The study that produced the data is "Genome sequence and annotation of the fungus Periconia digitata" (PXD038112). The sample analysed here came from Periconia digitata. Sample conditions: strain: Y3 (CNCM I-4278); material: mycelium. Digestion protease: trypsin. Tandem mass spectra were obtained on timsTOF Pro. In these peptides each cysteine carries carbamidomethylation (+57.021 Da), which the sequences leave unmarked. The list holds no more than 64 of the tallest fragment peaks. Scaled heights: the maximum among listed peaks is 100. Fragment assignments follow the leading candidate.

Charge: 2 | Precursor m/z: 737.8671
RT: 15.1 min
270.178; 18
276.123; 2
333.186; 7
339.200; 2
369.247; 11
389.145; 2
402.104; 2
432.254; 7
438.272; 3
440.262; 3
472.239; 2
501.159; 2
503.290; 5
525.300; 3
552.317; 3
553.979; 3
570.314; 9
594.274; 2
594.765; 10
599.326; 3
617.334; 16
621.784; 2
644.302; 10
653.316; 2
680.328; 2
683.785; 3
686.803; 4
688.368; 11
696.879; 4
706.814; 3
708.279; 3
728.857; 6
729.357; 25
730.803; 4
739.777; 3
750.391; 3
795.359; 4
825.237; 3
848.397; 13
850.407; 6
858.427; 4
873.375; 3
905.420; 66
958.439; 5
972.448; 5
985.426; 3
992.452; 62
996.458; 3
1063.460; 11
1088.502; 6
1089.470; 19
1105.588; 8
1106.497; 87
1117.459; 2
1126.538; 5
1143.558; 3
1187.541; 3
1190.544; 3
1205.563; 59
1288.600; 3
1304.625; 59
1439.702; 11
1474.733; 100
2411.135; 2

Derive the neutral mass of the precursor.
First m/z − 1.00728, then × 2: 1473.720 Da.

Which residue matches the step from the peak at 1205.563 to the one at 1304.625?
The residue matching the gap of 99.062 is valine (V), residue mass 99.068.

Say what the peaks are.
333.186 (y3), 432.254 (y4), 503.290 (y5), 617.334 (y6), 688.368 (y7), 848.397 (y8), 905.420 (y9), 992.452 (y10), 1106.497 (y11), 1205.563 (y12), 1304.625 (y13), 270.178 (b3), 369.247 (b4), 570.314 (b6), 972.448 (b10), 599.326 (y6-18), 1089.470 (y11-17), 1187.541 (y12-18), 594.274 (y12-18^2+), 594.765 (y12-17^2+), 644.302 (y13-17^2+), 552.317 (b6-18), 728.857 (precursor-18^2+), 729.357 (precursor-17^2+), 1474.733 (precursor)

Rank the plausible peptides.
AVVVNSGCANAVTGR 99%

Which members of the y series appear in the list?
y3, y4, y5, y6, y7, y8, y9, y10, y11, y12 and y13.

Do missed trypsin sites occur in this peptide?
No.